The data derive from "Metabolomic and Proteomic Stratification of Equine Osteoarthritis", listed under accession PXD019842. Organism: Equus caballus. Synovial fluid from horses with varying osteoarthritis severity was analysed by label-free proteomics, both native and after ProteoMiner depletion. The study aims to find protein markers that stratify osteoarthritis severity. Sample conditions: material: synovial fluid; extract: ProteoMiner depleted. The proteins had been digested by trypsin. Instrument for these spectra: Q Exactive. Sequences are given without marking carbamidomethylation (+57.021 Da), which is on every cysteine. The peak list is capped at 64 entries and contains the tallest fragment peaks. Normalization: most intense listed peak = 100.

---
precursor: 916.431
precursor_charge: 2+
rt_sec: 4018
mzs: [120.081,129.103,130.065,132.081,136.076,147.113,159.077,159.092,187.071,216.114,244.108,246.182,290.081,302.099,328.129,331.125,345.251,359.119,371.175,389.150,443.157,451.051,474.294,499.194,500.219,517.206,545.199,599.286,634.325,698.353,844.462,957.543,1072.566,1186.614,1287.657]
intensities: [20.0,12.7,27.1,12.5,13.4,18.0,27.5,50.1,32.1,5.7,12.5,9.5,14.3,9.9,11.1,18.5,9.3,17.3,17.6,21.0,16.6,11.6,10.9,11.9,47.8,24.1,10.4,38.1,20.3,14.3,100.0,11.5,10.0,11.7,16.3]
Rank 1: DADGWTNDIPLCEVVK (prob. 0.99)
Calculated mass: 1830.8458 Da
Share of listed intensity explained: 83%
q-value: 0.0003
Observed mass: 1830.847 Da
Fragment assignments:
147.113	y1
246.182	y2
345.251	y3
474.294	y4
634.325	y5
844.462	y7
957.543	y8
1072.566	y9
1186.614	y10
1287.657	y11
187.071	b2
302.099	b3
359.119	b4
545.199	b5
129.103	y1-H2O
159.077	a2
331.125	a4
517.206	a5
216.114	int GW-CO
244.108	int GW
290.081	int CE
371.175	int PLC
389.150	int CEV
500.219	int PLCE
599.286	int PLCEV
698.353	int PLCEVV
159.092	imm(W)